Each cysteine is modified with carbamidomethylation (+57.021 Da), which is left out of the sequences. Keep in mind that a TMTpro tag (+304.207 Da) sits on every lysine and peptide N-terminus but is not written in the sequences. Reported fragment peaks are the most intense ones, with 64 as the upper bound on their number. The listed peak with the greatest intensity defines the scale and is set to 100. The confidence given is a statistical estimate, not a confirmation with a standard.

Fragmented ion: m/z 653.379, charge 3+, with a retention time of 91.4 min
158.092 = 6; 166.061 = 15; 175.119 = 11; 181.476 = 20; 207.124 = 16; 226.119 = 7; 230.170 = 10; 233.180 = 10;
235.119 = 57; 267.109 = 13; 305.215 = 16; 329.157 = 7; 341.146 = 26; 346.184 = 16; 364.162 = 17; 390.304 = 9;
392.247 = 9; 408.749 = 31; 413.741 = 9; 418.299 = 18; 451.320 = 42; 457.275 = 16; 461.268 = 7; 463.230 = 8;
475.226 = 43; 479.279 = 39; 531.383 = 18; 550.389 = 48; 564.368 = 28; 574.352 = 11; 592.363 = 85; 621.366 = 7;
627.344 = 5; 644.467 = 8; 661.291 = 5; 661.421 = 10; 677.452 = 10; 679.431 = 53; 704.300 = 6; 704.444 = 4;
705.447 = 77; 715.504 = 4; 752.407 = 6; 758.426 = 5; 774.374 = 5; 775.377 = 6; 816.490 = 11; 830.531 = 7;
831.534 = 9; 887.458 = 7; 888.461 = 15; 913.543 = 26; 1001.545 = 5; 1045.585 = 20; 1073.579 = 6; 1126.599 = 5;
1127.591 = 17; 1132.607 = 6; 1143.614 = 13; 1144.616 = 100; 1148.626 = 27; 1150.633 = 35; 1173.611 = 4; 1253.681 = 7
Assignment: SSIIPQDPHEVK
Reliability: 99%
Lower-ranked matches: none found
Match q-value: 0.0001
From protein: DmX-like protein 2 (Dmxl2, Q8BPN8)
Position in protein: 205-216
Stretches of unproven order: P5-D7
Fragment annotation:
158.092 = 6 [?]; 166.061 = 15 [?]; 175.119 = 11 [?]; 181.476 = 20 [?]; 207.124 = 16 [int PH-CO]; 226.119 = 7 [int PQ]; 230.170 = 10 [?]; 233.180 = 10 [?];
235.119 = 57 [int PH]; 267.109 = 13 [int HE]; 305.215 = 16 [intact tag]; 329.157 = 7 [?]; 341.146 = 26 [int PQD]; 346.184 = 16 [?]; 364.162 = 17 [int PHE]; 390.304 = 9 [?];
392.247 = 9 [b1]; 408.749 = 31 [y4++]; 413.741 = 9 [?]; 418.299 = 18 [?]; 451.320 = 42 [y1]; 457.275 = 16 [y5++]; 461.268 = 7 [b2-H2O]; 463.230 = 8 [int PHEV];
475.226 = 43 [?]; 479.279 = 39 [b2]; 531.383 = 18 [?]; 550.389 = 48 [y2]; 564.368 = 28 [a3]; 574.352 = 11 [b3-H2O]; 592.363 = 85 [b3]; 621.366 = 7 [?];
627.344 = 5 [y8++]; 644.467 = 8 [?]; 661.291 = 5 [?]; 661.421 = 10 [y3-H2O]; 677.452 = 10 [a4]; 679.431 = 53 [y3]; 704.300 = 6 [int PQDPHE]; 704.444 = 4 [?];
705.447 = 77 [b4]; 715.504 = 4 [?]; 752.407 = 6 [?]; 758.426 = 5 [?]; 774.374 = 5 [?]; 775.377 = 6 [?]; 816.490 = 11 [y4]; 830.531 = 7 [?];
831.534 = 9 [?]; 887.458 = 7 [?]; 888.461 = 15 [?]; 913.543 = 26 [y5]; 1001.545 = 5 [?]; 1045.585 = 20 [b7]; 1073.579 = 6 [?]; 1126.599 = 5 [?];
1127.591 = 17 [?]; 1132.607 = 6 [?]; 1143.614 = 13 [?]; 1144.616 = 100 [?]; 1148.626 = 27 [?]; 1150.633 = 35 [?]; 1173.611 = 4 [?]; 1253.681 = 7 [y8]
Another precursor seems to contribute: LLLADENGR/2 at m/z 652.88, with 175.119 -> y1, 346.184 -> y3, 475.226 -> y4, 531.383 -> b2, 644.467 -> b3, 661.291 -> y6, 715.504 -> b4, 774.374 -> y7, 830.531 -> b5, 887.458 -> y8

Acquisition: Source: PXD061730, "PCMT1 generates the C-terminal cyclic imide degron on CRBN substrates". Species in the dataset: Homo sapiens and Mus musculus. Proteolytic enzyme: trypsin. Fragmentation was carried out by HCD, with Orbitrap Eclipse as the instrument.